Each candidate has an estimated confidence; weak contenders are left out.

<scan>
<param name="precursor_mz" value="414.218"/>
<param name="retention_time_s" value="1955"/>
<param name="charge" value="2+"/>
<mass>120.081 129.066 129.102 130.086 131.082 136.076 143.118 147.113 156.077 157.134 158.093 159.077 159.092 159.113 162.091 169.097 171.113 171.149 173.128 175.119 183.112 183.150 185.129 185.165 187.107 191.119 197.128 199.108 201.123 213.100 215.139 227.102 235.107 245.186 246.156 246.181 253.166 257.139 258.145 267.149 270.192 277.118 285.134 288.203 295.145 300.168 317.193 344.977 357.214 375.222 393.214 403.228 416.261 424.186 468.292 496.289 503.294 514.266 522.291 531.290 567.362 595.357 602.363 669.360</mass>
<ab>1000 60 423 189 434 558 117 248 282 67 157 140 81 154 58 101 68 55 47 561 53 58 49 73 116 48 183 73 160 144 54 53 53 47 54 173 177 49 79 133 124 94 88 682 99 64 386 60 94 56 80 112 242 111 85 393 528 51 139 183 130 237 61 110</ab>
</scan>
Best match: SAFFEVK - very likely, 90%
Explained intensity: 29% | Cleavages seen: 5 of 6 | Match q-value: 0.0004 | Measured neutral mass: 826.421 Da | Termini: one end was not made by the enzyme
Ion assignments:
* 120.08 = imm(F)
* 129.10 = y1-H2O
* 130.09 = y1-NH3
* 131.08 = a2
* 147.11 = y1
* 159.08 = b2
* 246.18 = y2
* 357.21 = y3-H2O
* 375.22 = y3
* 424.19 = internal FFE
* 522.29 = y4
* 669.36 = y5

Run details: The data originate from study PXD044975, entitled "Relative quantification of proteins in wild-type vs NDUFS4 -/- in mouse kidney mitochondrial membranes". Organism: Mus musculus. Kidney mitochondrial membranes (20 µg) digested with trypsin in 0.5% deoxycholate for 48 h; deoxycholate removed by ethyl acetate extraction; nano C18 reverse-phase LC, 84 min gradient; Q Exactive Plus, HCD top-10 DDA, label-free. Protein digestion was performed with trypsin. Ions fragmented via HCD.